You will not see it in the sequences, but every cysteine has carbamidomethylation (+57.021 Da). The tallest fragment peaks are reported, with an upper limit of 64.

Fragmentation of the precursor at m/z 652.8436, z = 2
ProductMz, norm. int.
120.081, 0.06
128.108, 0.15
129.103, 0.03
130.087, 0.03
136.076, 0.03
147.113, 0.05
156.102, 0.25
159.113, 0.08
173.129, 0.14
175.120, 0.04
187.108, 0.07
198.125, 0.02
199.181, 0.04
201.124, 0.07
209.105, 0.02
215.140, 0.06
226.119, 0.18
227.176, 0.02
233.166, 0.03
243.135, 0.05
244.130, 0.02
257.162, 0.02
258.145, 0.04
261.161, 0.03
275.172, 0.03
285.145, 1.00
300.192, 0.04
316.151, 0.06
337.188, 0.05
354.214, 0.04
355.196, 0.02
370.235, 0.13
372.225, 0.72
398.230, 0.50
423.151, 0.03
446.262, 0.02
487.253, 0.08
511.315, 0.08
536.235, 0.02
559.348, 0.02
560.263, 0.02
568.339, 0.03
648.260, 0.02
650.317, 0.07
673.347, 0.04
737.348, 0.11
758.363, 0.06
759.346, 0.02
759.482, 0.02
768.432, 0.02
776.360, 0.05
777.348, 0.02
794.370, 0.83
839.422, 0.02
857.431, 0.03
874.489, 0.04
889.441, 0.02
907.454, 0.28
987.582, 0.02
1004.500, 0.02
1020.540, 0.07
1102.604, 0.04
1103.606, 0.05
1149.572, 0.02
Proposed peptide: [Acetyl]-IELLGSYDPQK
Confidence: 0.99
Mods: acetylation on the N-terminus
Elemental formula: C59H93N13O20
Monoisotopic mass: 1303.6660 Da
Precursor error: +5.1 ppm
Explained intensity: 81%
Backbone bonds with an ion: 10 of 10
From protein: Low molecular weight phosphotyrosine protein phosphatase (ACP1, P24666)
Taxon: Homo sapiens
Order not shown by the fragments: none
Annotated peaks:
- y1, 147.113
- y2, 275.172
- y3, 372.225
- y4, 487.253
- y5, 650.317
- y6, 737.348
- y7, 794.370
- y8, 907.454
- y9, 1020.540
- y10, 1149.572
- b1, 156.102
- b2, 285.145
- b3, 398.230
- b4, 511.315
- b5, 568.339
- y1-H2O, 129.103
- y1-NH3, 130.087
- y2-H2O, 257.162
- y2-NH3, 258.145
- y3-H2O, 354.214
- y3-NH3, 355.196
- y7-H2O, 776.360
- y7-NH3, 777.348
- y8-H2O, 889.441
- a1, 128.108
- a3, 370.235
- internal-PQ-CO, 198.125
- internal-LL-CO, 199.181
- internal-EL-CO, 215.140
- internal-PQ, 226.119
- internal-LL, 227.176
- internal-EL, 243.135
- internal-GSYD, 423.151
- immonium Y, 136.076

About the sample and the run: The sample is from Homo sapiens. The sample was digested using trypsin. Fragmentation was carried out by HCD.